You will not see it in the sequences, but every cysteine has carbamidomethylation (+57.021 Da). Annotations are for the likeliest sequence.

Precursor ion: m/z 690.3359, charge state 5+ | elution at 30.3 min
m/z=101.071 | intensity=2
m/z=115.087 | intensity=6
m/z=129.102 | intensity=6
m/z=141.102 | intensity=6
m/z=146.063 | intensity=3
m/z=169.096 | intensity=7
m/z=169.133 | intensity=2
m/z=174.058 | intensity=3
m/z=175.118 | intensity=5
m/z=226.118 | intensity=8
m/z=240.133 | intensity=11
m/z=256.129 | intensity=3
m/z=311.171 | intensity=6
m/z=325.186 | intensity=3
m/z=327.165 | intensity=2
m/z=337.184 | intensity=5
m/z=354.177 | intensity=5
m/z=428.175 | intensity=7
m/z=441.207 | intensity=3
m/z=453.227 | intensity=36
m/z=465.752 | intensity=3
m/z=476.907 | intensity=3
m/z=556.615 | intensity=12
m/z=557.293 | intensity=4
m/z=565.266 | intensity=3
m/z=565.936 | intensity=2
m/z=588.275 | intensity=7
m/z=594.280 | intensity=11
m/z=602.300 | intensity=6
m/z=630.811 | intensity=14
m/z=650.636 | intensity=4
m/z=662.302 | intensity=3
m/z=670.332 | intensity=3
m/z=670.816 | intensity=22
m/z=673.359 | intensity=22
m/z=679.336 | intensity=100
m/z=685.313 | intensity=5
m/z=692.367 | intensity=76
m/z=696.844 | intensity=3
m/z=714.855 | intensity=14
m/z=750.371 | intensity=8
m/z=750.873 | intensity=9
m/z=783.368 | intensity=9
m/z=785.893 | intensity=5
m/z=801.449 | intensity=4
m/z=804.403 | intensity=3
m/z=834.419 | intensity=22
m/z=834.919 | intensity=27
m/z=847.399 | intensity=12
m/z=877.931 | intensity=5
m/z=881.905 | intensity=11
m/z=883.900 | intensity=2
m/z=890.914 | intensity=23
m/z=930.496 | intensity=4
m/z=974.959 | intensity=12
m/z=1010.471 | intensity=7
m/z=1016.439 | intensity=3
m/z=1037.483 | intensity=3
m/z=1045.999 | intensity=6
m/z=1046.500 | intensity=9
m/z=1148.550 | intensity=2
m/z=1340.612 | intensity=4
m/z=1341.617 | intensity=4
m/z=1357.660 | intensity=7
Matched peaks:
y1 +R 175.12
y6 673.36
y6²⁺ 337.18
y7 +K 801.45
y8 +E 930.50
y8²⁺ 465.75
y11²⁺ +GTD 602.30
y12²⁺ +G 630.81
y13 +P 1357.66
y13²⁺ 679.34
y13³⁺ 453.23
y14²⁺ +A 714.86
y14³⁺ 476.91
y15²⁺ +A 750.37
y16²⁺ +A 785.89
y17²⁺ +P 834.42
y17³⁺ 556.62
y18²⁺ +S 877.93
b1 +[Acetyl]-M 174.06
b9 1016.44
b12 +PVQ 1340.61
b12²⁺ 670.82
b14²⁺ +PQ 783.37
b15²⁺ +Q 847.40
b15³⁺ 565.27
b16²⁺ +S 890.91
b16³⁺ 594.28
b18²⁺ +PA 974.96
b19²⁺ +A 1010.47
b20²⁺ +A 1046.00
y13-H2O²⁺ 670.33
b12-NH3²⁺ 662.30
b16-H2O²⁺ 881.91
b20-NH3²⁺ 1037.48
a1 146.06
int AP-CO 141.10
int AP 169.10
int QP 226.12
int PAA 240.13
int SPA 256.13
int PAAA 311.17
int PVQ 325.19
int SPAA 327.17
int QPQ 354.18
int PGGTD 428.18
int PQQS 441.21
Imm-Q 101.07
y15²⁺ 13C 750.87
y17²⁺ 13C 834.92
b20²⁺ 13C 1046.50
b12 13C 1341.62
Top candidate: [Acetyl]-MEEGGRDKAPVQPQQSPAAAPGGTDEKPSGKER, probability 0.99
Modifications: acetylation on the N-terminus
Elemental formula: C142H231N45O53S
Precursor mass error: -1.5 ppm
Bond coverage: 16 of 32
Source protein: 26S proteasome non-ATPase regulatory subunit 2 (PSMD2, Q13200)
Position in protein: 1-33
Organism: Homo sapiens
Observed mass: 3446.643 Da
Stretches of unproven order: E2-A9, P10-Q12, P13-Q14, G23-D25, P28-E32

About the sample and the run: Taxonomy: Homo sapiens. The sample: extract: whole proteome; method: triplex SILAC (light/medium/heavy), basic reversed-phase fractionation, Q Exactive; silac mix: light lenalidomide 1 uM, medium lenalidomide 10 uM, heavy DMSO; fraction: 11. Digestion of the proteins employed trypsin. MS/MS fragmentation: HCD.